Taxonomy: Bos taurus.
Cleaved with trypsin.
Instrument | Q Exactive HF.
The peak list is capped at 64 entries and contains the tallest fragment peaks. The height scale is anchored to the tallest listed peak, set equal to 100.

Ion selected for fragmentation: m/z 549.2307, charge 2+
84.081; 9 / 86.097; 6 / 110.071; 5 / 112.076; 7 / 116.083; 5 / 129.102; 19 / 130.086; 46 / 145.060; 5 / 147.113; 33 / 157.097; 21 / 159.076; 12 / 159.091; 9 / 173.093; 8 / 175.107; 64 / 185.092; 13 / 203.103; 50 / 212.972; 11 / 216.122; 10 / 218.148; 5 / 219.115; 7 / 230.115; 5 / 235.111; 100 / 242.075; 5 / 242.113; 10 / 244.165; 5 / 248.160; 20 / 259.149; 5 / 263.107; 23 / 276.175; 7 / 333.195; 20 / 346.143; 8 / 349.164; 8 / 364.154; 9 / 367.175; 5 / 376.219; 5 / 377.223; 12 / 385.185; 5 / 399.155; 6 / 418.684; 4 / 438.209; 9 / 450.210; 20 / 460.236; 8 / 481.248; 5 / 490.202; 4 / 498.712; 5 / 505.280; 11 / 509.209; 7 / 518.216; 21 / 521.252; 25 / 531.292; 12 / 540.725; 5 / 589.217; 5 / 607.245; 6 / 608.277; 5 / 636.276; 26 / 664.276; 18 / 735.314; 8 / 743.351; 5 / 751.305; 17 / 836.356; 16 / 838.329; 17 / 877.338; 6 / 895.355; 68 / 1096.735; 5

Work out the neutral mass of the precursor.
Multiplying (m/z − 1.00728) by 2 gives a neutral mass of 1096.447 Da.

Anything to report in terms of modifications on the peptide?
Yes; propionamide on C9.

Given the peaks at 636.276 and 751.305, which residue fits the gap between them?
It works out to 115.029, which fits aspartate (D) (residue mass 115.027).

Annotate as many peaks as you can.
349.164: y2 +C[Propionamide]R
450.210: y3 +T
521.252: y4 +A
636.276: y5 +D
751.305: y6 +D
838.329: y7 +S
895.355: y8 +G
498.712: y9++ +T
203.103: b2 +TT
877.338: y8-H2O
490.202: y9-NH3++
185.092: b2-H2O
242.113: b3-H2O
175.107: a2
540.725: precursor-NH3++

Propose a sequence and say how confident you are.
{"TTGSDDATC[Propionamide]R": 0.99}

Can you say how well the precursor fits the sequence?
The m/z should be 549.2300 in theory, so the error is +1.2 ppm.

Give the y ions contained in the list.
y2, y3, y4, y5, y6, y7, y8 and y9.

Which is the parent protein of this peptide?
Guanine nucleotide-binding protein G(I)/G(S)/G(T) subunit beta-2 (GNB2, P11017), residues 242 to 251.